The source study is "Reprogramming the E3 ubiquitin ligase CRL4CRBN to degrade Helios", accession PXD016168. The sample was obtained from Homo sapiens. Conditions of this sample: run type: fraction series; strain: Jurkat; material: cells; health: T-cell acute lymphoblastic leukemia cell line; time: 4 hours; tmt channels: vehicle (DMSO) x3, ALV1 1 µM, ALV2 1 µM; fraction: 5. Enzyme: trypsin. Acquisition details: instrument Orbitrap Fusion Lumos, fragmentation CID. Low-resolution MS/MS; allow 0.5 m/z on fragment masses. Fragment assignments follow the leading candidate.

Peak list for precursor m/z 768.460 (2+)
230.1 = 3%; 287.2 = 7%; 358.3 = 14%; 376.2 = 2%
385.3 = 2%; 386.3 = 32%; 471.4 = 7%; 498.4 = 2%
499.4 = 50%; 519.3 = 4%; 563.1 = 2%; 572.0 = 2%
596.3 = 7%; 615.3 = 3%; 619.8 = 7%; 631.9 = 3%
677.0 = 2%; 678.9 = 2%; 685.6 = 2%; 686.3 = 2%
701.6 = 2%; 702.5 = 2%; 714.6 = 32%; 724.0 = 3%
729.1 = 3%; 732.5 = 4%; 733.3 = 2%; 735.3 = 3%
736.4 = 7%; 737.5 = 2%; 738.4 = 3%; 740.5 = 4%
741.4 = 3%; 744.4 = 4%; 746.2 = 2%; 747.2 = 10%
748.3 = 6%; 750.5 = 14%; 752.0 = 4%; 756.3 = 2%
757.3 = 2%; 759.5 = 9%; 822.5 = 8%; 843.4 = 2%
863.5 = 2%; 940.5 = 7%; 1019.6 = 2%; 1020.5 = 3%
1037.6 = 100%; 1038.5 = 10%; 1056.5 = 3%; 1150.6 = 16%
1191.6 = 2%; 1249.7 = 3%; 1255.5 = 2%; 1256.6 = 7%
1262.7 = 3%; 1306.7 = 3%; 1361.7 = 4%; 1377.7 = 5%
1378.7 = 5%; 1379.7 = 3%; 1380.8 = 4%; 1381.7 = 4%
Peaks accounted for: 1037.6: y10; 499.4: b3; 714.6: y7; 386.3: b2; 1150.6: y11; 358.3: a2; 1038.5: y10 M+1; 759.5: p-H2O++; 822.5: b6; 471.4: a3; 287.2: b1; 596.3: b4; 940.5: y9; 519.3: y10++; 1361.7: b12; 1020.5: y10-NH3; 615.3: y6; 1262.7: b11; 1249.7: y12; 843.4: y8; 1019.6: y10-H2O; 1191.6: b10
Suggested sequence: (+229.16)-GVIPPEVGNVAVR
Probability correct: 99%
Chemical formula: C66[13C]4H119N18[15N]O19 | Calculated mass: 1534.9034 Da | Bonds covered: 10 of 12 | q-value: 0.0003 | Protein match: Cytosolic endo-beta-N-acetylglucosaminidase (ENGASE, Q8NFI3) | Observed mass: 1534.905 Da